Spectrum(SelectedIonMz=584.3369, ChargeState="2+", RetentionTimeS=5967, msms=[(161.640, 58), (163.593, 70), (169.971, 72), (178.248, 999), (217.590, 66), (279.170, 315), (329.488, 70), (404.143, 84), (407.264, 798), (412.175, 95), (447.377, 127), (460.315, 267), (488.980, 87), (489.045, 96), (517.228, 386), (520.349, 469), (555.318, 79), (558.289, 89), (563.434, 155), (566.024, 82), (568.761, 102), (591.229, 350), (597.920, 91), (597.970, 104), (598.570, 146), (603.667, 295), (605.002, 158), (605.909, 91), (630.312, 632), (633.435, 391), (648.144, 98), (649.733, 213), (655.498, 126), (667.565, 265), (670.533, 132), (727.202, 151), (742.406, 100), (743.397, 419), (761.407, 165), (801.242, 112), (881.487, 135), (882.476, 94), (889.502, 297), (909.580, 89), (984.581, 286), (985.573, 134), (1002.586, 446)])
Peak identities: y2 = 279.170, y3 = 407.264, y4 = 520.349, y5 = 633.435, y7 = 909.580, b6 = 761.407, b7 = 889.502, b8 = 1002.586, b3-18 = 404.143, b4-18 = 517.228, b5-18 = 630.312, b6-18 = 743.397, b8-18 = 984.581
Likeliest peptide: EEYLLLKLF (secure)
Formula: C58H90N10O15
Calculated monoisotopic mass: 1166.6587 Da
Mass error: +0.5 ppm
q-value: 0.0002
Source protein: Ras GTPase-activating-like protein IQGAP2 (IQGAP2, Q13576)
Protein positions: 931-939
Order not shown by the fragments: Y3-L4

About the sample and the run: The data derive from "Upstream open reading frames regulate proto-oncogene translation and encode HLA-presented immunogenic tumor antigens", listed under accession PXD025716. Derived from Homo sapiens. Conditions of this sample: material: CD34-enriched hematopoietic progenitor cells from mobilized blood; clinical group: benign (no hematological malignancy); extract: HLA class I peptides (W6/32 immunoaffinity); method: nano-LC-MS/MS, Orbitrap Fusion Lumos, CID, positive. Digestion protocol: none (no protease). Ion dissociation was performed by CID.